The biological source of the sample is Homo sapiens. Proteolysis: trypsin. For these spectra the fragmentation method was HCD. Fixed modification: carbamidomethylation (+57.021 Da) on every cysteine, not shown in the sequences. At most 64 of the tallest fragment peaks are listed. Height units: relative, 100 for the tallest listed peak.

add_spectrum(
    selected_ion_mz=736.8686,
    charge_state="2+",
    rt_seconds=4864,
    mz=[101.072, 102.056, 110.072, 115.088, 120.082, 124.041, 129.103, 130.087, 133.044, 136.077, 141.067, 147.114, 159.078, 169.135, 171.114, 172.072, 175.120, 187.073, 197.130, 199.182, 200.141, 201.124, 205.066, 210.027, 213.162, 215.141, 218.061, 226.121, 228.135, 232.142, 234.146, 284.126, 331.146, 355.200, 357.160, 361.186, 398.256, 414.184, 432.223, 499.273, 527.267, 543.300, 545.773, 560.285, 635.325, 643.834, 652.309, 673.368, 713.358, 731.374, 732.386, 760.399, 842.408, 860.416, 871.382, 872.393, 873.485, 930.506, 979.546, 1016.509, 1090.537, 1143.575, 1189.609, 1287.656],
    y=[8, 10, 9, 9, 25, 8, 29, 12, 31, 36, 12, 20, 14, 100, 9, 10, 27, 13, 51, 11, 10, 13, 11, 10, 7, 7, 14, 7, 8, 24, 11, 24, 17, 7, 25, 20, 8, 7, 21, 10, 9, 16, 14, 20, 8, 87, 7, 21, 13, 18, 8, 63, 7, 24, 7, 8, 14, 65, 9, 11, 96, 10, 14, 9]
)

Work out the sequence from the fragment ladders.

Precursor at m/z 736.8686 and 2+, hence neutral mass 1471.723 Da.

y-ion ladder, read starting at the C-terminus, from H2O plus a proton (19.018):
y1 175.120: +156.102 = R
y2 232.142: +57.022 = G
y3 361.186: +129.044 = E
y4 432.223: +71.037 = A
y5 560.285: +128.062 = Q
y6 673.368: +113.083 = L/I
y7 760.399: +87.031 = S
y8 873.485: +113.086 = L/I
y9 930.506: +57.021 = G
y10 1090.537: +160.031 = C(+57.02)
y11 1189.609: +99.072 = V
Last y ion to whole peptide (MH+): 283.12 = possibly P + W (order not shown)

b series, N-terminal residue first, counted from a proton (1.007):
b? 187.073: +186.066 = possibly W, or A + D, or E + G (order not shown)
b? 284.126: +97.053 = P

The steps fix <gap 186.066>PVCGLSLQAEGR, where a mass stands for residues that they leave open. L = Leu or Ile.

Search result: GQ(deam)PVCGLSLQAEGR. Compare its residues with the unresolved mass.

186.066 Da is GQ(deam), whose residues add up to 186.064.
The peptide's calculated mass is 1471.709 Da.

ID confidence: confident
Fragment assignments:
imm. Q	101.072
imm. E	102.056
imm. C(cam)	133.044
a2	159.078
internal PV-CO	169.135
internal GL	171.114
y1	175.120
b2	187.073
internal PV	197.130
internal LS	201.124
internal CG	218.061
y2	232.142
b3	284.126
internal CGL	331.146
internal PVC	357.160
y3	361.186
internal PVCG	414.184
y4	432.223
internal PVCGL	527.267
y10^2+	545.773
y5	560.285
y12-NH3^2+	635.325
y12^2+	643.834
y6	673.368
y7	760.399
y8	873.485
y9	930.506
y10	1090.537
y11	1189.609